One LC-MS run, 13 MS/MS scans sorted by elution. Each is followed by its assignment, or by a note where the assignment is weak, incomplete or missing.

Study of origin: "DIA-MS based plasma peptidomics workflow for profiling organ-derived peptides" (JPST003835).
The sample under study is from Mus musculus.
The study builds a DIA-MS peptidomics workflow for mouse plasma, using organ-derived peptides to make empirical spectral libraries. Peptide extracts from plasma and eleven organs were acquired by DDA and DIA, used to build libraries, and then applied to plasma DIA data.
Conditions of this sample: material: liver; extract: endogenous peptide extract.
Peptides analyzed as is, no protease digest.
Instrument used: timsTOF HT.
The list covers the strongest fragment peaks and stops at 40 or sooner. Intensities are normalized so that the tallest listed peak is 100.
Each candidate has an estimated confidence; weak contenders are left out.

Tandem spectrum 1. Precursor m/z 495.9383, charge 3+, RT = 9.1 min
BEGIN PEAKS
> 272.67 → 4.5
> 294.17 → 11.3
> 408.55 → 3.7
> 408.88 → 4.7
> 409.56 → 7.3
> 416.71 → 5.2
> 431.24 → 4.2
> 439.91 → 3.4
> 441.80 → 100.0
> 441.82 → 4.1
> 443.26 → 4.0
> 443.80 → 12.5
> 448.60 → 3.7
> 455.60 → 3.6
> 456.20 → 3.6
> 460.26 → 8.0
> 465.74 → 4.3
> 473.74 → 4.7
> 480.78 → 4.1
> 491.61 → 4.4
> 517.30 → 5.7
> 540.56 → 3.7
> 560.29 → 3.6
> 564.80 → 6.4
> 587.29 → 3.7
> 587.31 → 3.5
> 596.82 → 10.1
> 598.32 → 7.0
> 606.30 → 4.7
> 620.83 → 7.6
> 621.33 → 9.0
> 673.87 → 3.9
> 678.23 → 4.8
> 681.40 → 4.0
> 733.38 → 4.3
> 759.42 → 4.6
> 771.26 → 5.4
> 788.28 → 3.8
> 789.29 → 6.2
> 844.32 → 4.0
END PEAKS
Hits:
1. RHPPENGKPNILN, probability 60%
Peak annotations: 294.17 = b2 | 596.82 = y11++ | 620.83 = b11++ | 621.33 = b11++ isotope | 681.40 = y6-NH3

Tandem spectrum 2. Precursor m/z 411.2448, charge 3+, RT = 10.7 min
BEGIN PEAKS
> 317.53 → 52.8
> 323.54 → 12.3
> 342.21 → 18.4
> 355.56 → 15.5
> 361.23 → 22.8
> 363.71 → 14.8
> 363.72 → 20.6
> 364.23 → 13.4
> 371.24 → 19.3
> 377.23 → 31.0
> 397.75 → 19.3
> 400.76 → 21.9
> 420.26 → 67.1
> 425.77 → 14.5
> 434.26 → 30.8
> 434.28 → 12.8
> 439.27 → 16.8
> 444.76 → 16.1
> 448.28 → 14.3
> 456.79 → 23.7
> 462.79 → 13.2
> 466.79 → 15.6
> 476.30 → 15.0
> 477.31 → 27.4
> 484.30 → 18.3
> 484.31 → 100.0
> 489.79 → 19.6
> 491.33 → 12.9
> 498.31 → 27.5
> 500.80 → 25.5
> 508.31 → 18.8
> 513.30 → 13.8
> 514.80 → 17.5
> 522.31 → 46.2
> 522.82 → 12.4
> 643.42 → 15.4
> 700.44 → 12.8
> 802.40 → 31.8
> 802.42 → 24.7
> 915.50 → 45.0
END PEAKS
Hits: unidentified

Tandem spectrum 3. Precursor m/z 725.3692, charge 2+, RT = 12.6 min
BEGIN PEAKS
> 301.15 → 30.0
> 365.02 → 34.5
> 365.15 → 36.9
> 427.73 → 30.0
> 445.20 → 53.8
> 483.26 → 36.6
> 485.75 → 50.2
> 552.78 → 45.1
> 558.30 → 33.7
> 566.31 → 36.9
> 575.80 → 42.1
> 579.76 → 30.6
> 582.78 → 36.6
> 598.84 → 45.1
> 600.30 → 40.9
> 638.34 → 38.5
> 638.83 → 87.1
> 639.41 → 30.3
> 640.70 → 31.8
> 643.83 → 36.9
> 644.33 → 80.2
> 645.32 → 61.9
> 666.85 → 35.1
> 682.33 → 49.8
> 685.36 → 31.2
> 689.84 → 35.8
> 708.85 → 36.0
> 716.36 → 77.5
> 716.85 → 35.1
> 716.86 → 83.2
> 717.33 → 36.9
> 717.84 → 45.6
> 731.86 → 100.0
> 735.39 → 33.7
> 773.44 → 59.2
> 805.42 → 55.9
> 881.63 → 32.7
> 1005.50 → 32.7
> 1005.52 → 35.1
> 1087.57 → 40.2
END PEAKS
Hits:
1. RQFMNKSLSGPGQ, probability 90%
Peak annotations: 301.15 = y3 | 445.20 = y5 | 558.30 = y6 | 643.83 = b12-NH3++ | 645.32 = y7 | 716.36 = precursor-H2O++ | 716.85 = precursor-NH3++ | 716.86 = precursor-H2O++ isotope | 805.42 = b6 | 1005.52 = b8

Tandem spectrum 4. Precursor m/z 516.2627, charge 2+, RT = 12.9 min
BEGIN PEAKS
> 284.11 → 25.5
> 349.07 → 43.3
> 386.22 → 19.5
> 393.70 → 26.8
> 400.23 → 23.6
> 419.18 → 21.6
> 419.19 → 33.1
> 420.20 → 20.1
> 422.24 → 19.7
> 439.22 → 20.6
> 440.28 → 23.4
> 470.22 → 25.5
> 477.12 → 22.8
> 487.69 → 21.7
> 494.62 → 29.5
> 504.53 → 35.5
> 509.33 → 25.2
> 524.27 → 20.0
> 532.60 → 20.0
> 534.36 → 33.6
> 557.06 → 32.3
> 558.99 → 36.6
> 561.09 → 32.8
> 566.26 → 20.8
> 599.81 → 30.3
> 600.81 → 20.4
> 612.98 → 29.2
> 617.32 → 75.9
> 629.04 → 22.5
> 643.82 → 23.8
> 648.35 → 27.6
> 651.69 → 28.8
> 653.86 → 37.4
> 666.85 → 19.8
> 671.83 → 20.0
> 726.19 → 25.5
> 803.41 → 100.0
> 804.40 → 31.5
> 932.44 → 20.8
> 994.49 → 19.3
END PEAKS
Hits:
1. VEWAKPSTN, probability 90%
Peak annotations: 393.70 = y7-NH3++ | 617.32 = y6 | 803.41 = y7 | 932.44 = y8

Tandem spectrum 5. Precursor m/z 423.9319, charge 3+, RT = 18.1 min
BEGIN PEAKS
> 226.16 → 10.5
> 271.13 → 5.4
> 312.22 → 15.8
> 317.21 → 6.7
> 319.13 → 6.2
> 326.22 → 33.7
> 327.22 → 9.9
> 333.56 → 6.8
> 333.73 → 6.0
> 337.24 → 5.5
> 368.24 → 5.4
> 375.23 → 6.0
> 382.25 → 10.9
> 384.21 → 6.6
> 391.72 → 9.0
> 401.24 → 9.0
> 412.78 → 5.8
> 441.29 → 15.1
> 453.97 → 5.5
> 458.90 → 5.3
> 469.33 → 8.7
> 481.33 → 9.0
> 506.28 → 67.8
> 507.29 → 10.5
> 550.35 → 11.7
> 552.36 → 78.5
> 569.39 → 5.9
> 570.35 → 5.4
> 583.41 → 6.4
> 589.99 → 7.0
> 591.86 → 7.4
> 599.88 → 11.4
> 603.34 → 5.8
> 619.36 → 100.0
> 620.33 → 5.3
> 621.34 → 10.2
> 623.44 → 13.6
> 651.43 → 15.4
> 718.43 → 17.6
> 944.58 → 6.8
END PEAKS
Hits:
1. AVRPKVLMRLS, probability 99%
Peak annotations: 226.16 = int PK | 317.21 = b6-H2O++ | 326.22 = b6++ | 327.22 = b3 | 375.23 = y3 | 382.25 = int RPK | 401.24 = int LMR | 481.33 = int VRPK | 506.28 = y4 | 550.35 = y9++ | 552.36 = b5 | 599.88 = y10++ | 619.36 = y5 | 623.44 = a6 | 651.43 = b6 | 718.43 = y6

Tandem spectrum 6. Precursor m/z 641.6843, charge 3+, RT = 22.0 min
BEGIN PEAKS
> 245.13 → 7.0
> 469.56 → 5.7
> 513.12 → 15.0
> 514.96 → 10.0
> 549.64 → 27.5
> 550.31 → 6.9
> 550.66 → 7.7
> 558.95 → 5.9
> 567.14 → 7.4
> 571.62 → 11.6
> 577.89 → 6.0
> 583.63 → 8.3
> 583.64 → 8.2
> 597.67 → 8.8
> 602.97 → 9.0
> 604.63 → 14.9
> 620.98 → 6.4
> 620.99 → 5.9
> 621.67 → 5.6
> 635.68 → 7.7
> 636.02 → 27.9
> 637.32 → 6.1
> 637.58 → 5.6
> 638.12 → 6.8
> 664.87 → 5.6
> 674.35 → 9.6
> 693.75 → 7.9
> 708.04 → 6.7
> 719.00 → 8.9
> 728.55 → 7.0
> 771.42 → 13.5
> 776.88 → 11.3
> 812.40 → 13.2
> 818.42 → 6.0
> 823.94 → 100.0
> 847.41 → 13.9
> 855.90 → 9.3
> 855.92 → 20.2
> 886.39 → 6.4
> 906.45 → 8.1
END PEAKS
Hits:
1. YIPNRGPLDKWRALHS, probability 60%
Peak annotations: 549.64 = y14+++ | 635.68 = precursor-H2O+++ | 636.02 = precursor-NH3+++ | 823.94 = y14++

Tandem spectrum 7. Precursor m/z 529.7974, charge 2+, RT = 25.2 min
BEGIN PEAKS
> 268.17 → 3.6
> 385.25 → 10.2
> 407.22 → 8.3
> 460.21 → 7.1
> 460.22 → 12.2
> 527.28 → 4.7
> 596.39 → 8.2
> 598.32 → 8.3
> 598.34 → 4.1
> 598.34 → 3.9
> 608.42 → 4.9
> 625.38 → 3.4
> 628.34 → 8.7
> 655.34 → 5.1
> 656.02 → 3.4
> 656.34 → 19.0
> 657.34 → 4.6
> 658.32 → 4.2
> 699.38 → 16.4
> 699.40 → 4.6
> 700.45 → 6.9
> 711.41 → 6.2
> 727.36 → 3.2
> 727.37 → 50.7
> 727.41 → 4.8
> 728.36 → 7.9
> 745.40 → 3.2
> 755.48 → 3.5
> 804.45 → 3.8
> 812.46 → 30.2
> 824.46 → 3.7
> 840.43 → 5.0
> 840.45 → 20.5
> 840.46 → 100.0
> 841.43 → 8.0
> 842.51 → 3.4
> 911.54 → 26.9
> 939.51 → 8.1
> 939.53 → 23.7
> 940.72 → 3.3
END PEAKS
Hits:
1. [Acetyl]-SSSRPVALVT, probability 99%
Peak annotations: 268.17 = int PVA | 385.25 = y4-H2O | 460.22 = b4 | 628.34 = a6 | 656.34 = b6 | 699.38 = a7 | 727.37 = b7 | 755.48 = y7 | 812.46 = a8 | 840.46 = b8 | 842.51 = y8 | 911.54 = y9-H2O | 939.53 = b9

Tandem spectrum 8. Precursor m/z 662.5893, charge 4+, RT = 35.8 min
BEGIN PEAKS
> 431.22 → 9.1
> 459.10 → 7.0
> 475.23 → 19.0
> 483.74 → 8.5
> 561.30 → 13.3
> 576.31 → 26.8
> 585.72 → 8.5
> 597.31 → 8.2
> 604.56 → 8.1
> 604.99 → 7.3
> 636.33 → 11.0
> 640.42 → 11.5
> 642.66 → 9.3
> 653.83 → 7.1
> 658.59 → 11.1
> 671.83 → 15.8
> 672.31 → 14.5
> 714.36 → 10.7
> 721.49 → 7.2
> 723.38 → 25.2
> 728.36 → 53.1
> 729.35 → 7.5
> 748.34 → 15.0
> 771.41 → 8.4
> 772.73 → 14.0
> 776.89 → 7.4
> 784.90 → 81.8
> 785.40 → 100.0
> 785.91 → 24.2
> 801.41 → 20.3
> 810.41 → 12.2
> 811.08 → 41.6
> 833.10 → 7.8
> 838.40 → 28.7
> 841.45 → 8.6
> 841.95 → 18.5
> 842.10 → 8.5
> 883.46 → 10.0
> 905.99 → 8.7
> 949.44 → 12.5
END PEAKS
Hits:
1. APKGGSKQQSEEDLLLQDFSRNLS, probability 90%
Peak annotations: 475.23 = y8-NH3++ | 483.74 = y8++ | 561.30 = b16+++ | 576.31 = y5 | 671.83 = b13++ | 723.38 = y6 | 728.36 = b14++ | 784.90 = b15++ | 785.40 = b15++ isotope | 810.41 = b22+++ | 838.40 = y7 | 841.45 = b16++ | 949.44 = y8-NH3

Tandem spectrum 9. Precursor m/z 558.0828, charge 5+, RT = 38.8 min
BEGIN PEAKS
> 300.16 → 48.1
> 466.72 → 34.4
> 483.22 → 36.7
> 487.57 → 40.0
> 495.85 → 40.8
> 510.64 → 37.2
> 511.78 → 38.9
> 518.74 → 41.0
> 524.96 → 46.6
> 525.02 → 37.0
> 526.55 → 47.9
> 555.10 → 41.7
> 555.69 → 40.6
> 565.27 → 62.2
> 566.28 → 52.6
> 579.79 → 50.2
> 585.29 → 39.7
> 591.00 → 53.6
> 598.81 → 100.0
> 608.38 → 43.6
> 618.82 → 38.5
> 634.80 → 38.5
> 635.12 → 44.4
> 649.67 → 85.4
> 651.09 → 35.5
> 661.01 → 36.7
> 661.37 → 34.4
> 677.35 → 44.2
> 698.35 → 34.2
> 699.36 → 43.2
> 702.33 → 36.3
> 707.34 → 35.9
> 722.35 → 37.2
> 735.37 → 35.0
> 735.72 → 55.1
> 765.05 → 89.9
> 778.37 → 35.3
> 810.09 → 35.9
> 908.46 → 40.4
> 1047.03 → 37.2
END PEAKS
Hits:
1. YFSPAQFLYRIDQPKETHAFGRD, probability 60%
Peak annotations: 565.27 = y5 | 634.80 = y11-NH3++ | 698.35 = y17+++ | 702.33 = y6 | 765.05 = b19+++ | 1047.03 = y17++

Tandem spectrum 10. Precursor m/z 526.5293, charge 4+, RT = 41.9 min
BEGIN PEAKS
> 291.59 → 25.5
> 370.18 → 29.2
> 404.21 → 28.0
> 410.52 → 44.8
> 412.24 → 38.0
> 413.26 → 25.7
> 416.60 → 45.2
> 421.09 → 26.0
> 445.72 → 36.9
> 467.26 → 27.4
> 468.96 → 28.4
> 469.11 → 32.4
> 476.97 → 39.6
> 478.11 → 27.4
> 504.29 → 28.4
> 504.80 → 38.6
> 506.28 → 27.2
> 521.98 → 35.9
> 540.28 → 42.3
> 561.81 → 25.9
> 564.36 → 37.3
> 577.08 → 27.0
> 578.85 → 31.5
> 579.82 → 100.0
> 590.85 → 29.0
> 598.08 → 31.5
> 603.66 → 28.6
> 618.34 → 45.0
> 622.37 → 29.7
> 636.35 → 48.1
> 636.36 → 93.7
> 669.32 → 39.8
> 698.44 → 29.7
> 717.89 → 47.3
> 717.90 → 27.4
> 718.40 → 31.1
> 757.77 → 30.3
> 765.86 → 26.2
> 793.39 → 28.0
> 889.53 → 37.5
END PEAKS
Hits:
1. PQGSLGEYLFERLTLKHD, probability 90%
Peak annotations: 370.18 = b4 | 506.28 = y8++ | 540.28 = b6 | 579.82 = y9++ | 636.36 = y10++ | 669.32 = b7 | 717.89 = y11++

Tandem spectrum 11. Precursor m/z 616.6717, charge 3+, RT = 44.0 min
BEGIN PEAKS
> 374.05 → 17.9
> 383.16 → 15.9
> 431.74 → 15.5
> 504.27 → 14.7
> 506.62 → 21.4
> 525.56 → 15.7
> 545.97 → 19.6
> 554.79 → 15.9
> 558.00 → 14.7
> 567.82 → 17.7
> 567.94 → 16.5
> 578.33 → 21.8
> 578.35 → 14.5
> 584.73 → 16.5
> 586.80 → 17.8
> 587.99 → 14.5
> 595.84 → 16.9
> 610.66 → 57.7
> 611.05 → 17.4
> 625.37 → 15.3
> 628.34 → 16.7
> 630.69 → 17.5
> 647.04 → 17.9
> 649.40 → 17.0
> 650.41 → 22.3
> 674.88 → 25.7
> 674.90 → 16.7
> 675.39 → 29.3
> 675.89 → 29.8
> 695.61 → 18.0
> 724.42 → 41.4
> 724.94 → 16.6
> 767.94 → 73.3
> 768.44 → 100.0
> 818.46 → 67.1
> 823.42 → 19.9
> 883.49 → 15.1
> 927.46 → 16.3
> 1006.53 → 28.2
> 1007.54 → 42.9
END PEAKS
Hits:
1. DPTSVTLKPMEIRTFL, probability 90%
Peak annotations: 383.16 = b4-H2O | 545.97 = y14+++ | 567.82 = y9++ | 610.66 = precursor-H2O+++ | 649.40 = y5 | 674.88 = y11++ | 675.39 = y11++ isotope | 675.89 = y11++ 2nd isotope | 724.42 = y12++ | 767.94 = y13++ | 768.44 = y13++ isotope | 818.46 = y14++ | 1006.53 = y8

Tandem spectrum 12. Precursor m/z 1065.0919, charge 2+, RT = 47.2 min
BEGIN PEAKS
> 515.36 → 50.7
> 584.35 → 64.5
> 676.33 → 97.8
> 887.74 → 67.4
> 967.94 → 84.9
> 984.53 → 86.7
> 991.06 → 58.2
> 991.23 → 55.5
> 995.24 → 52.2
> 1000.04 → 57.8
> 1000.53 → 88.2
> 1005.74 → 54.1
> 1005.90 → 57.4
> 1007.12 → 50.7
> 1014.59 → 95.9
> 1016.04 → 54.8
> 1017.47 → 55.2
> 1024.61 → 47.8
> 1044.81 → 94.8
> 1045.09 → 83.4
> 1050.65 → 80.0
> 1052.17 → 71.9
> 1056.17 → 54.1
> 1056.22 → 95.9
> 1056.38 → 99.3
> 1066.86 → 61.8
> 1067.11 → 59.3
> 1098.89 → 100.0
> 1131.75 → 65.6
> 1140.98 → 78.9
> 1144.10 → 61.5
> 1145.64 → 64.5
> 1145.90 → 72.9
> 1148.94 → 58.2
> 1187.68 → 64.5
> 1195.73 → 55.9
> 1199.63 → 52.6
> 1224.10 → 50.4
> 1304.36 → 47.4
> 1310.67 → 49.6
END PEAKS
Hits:
1. [Acetyl]-SNKSDVIVVGGGISGMAAAKLL, probability 35%
2. SNK[Acetyl]SDVIVVGGGISGMAAAKLL, probability 10%
Peak annotations for the leading candidate: 515.36 = y5 | 984.53 = b9 | 1145.64 = y13

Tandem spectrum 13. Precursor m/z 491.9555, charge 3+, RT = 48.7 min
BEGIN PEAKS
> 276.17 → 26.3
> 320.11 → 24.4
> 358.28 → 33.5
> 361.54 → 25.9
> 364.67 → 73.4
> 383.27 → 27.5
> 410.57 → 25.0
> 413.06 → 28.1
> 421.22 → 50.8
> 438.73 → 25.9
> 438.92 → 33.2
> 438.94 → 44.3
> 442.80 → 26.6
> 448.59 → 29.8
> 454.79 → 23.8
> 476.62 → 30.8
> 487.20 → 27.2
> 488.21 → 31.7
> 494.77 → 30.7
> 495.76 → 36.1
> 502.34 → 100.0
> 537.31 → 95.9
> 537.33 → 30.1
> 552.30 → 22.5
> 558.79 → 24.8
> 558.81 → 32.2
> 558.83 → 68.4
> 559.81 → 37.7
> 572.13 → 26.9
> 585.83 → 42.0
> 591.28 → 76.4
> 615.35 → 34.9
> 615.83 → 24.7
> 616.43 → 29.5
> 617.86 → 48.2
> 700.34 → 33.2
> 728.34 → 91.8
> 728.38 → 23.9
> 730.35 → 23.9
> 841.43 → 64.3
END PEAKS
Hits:
1. [Acetyl]-AKAYDHLFKLLL, probability 90%
Peak annotations: 364.67 = b6++ | 421.22 = b7++ | 502.34 = int LFKL | 558.79 = b9++ | 591.28 = b5 | 700.34 = a6 | 728.34 = b6 | 841.43 = b7